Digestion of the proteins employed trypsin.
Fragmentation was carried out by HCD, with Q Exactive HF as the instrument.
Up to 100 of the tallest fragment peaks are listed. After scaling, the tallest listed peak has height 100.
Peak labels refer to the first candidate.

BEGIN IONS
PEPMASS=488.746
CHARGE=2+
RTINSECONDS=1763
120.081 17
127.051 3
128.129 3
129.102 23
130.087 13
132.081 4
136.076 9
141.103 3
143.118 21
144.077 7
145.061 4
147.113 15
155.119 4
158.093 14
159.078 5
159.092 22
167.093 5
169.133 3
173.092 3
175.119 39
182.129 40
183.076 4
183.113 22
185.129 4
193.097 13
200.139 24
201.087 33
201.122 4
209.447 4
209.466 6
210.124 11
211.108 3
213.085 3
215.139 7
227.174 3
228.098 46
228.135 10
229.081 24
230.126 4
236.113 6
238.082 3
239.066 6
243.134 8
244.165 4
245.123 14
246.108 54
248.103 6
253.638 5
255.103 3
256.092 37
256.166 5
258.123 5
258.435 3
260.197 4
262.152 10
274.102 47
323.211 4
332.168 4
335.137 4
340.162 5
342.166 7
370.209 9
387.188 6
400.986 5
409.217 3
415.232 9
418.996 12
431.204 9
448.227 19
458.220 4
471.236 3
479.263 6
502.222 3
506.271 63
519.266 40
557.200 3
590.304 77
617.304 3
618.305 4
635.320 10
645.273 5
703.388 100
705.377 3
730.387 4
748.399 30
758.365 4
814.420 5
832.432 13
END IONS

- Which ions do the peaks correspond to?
    145.06 b(1)+
  158.09 y(1)-NH3+
  159.09 immonium W
  175.12 y(1)+
  185.13 internal-LA
  215.14 internal-EL-CO
  243.13 internal-EL
  245.12 y(2)-NH3+
  246.11 a(2)+
  256.09 b(2)-H2O+
  256.17 internal-LAA
  258.12 internal-AW
  262.15 y(2)+
  274.10 b(2)+
  387.19 b(3)+
  431.20 y(3)-NH3+
  448.23 y(3)+
  458.22 b(4)+
  519.27 y(4)+
  590.30 y(5)+
  703.39 y(6)+
  814.42 y(7)-H2O+
  832.43 y(7)+

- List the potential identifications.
  [Carbamidomethyl]-SELAAWSR
Assignment confidence: 90%

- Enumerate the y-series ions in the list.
  y1, y2, y3, y4, y5, y6 and y7.